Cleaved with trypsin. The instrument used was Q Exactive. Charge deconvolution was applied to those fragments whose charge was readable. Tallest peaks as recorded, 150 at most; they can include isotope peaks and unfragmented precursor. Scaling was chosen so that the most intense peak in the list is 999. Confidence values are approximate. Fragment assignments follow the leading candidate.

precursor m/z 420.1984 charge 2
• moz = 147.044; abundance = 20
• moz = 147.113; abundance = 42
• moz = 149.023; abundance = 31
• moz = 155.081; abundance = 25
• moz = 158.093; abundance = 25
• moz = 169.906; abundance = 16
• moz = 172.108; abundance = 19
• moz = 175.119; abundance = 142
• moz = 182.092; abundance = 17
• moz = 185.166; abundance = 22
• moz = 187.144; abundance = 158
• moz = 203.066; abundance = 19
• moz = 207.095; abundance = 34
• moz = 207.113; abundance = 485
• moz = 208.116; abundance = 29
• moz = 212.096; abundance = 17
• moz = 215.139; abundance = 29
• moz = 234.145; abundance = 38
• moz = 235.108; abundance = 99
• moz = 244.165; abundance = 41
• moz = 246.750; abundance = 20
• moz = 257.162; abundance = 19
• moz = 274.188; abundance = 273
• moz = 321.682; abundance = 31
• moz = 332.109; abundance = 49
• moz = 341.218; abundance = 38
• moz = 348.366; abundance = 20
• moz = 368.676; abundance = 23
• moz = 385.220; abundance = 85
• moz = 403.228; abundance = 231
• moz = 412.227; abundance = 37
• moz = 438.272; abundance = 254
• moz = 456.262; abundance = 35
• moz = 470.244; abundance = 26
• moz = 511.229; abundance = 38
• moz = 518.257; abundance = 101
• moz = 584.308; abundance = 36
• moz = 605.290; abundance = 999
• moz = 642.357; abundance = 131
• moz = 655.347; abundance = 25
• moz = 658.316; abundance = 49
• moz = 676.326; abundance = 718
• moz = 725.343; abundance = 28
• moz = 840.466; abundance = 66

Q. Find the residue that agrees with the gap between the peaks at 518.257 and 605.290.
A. Between the peaks lies a gap of 87.033, matching serine (S), for which the residue mass is 87.032.

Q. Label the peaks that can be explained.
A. 175.119: y1+; 274.188: y2+; 403.228: y3+; 518.257: y4+; 605.290: y5+; 676.326: y6+; 235.108: b2+; 158.093: y1-NH3+; 257.162: y2-NH3+; 385.220: y3-H2O+; 658.316: y6-H2O+; 207.113: a2+; 203.066: int SD; 332.109: int SDE; 208.116: a2+ 13C

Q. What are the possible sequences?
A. YASDEVR - 99%

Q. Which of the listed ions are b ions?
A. b2.

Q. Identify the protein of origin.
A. Spectrin alpha chain, non-erythrocytic 1 (SPTAN1, Q13813), residues 433 to 439.